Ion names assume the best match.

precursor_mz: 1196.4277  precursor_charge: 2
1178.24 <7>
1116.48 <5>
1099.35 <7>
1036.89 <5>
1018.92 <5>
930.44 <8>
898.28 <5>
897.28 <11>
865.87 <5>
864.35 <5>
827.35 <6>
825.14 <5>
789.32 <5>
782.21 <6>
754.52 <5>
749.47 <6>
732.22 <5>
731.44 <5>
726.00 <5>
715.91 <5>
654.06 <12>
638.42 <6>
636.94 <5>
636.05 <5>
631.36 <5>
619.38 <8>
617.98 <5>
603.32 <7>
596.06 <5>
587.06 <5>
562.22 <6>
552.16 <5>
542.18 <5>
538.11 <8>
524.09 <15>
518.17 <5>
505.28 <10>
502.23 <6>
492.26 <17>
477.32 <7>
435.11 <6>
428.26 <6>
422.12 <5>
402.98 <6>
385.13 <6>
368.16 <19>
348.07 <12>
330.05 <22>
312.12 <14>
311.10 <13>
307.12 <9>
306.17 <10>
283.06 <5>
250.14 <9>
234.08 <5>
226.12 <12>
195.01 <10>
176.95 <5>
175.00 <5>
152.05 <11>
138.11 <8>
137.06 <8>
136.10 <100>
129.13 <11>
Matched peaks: 234.08 -> y2 +SK, 435.11 -> y5 +GGS, 492.26 -> y6 +G, 749.47 -> y8 +EQ, 864.35 -> y9 +D, 311.10 -> b2 +(+42.01)-MH, 368.16 -> b3 +G, 505.28 -> b4 +H, 562.22 -> b5 +G, 619.38 -> b6 +G, 782.21 -> b7 +Y, 897.28 -> b8 +D, 1099.35 -> b10 +SD, 129.13 -> y1-18, 603.32 -> y7-17, 731.44 -> y8-18, 715.91 -> b13-98^2, 930.44 -> b17-98^2, 283.06 -> a2, 477.32 -> a4, 136.10 -> Imm-Y, 898.28 -> b8 13C
Proposed peptides: {"(+42.01)-MHGHGGYDSDFS(+79.97)DDEQGGGSSK": "85%", "(+42.01)-MHGHGGYDS(+79.97)DFSDDEQGGGSSK": "10%"}
The doubt is over which residue is modified.
Modifications: acetylation on the N-terminus and phosphorylation on S12; Monoisotopic mass: 2390.8383 Da; Error: +1.1 ppm; Matched intensity: 47%; Bond coverage: 13 of 21; Protein: Protein FRA10AC1 homolog (Fra10ac1, Q8BP78); Taxon: Mus musculus; Observed mass: 2390.841 Da; Residues whose order the peaks leave open: M1-H2, S9-D10, F11-D13, E15-Q16, G18-S20, S21-K22

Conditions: The sample under study is from Mus musculus. Instrument used: Orbitrap Fusion Lumos. Fragment tolerance: 0.5 m/z.